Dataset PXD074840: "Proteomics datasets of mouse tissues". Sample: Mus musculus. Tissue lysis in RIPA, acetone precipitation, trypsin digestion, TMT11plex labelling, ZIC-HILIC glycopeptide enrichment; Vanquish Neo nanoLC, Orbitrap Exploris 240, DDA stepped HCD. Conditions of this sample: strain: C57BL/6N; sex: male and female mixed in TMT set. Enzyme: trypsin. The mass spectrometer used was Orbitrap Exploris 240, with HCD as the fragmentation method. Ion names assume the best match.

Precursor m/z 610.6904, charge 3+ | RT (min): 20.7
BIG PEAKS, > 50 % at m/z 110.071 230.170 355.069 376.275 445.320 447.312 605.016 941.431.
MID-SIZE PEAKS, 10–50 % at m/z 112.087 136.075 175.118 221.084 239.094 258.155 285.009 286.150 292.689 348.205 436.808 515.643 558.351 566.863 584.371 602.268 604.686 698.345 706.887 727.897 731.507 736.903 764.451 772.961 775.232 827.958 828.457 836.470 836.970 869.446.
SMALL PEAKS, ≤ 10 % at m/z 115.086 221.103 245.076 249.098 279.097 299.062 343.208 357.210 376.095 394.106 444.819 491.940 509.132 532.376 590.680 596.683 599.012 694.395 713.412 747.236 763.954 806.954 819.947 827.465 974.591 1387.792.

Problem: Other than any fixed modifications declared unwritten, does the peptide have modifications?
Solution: Yes. Modification(s): acetylation on the N-terminus, a TMT 6/10/11-plex tag on K9 and a TMT 6/10/11-plex tag on K11.

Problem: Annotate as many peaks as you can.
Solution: [(112.087, "imm(R-NH3)"), (230.170, "whole tag"), (258.155, "a2"), (286.150, "b2"), (376.275, "y1"), (436.808, "y3-NH3 2+"), (445.320, "y3 2+"), (515.643, "y9 3+"), (532.376, "y2"), (558.351, "y5-NH3 2+"), (566.863, "y5 2+"), (604.686, "prec-H2O 3+"), (605.016, "prec-NH3 3+"), (698.345, "b6"), (727.897, "b10 2+"), (763.954, "y9-H2O 2+"), (764.451, "y9-NH3 2+"), (772.961, "y9 2+"), (941.431, "b8")]

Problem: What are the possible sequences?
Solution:
1. [Acetyl]-SRPLSDQDK[TMT6plex]RK[TMT6plex] - 99%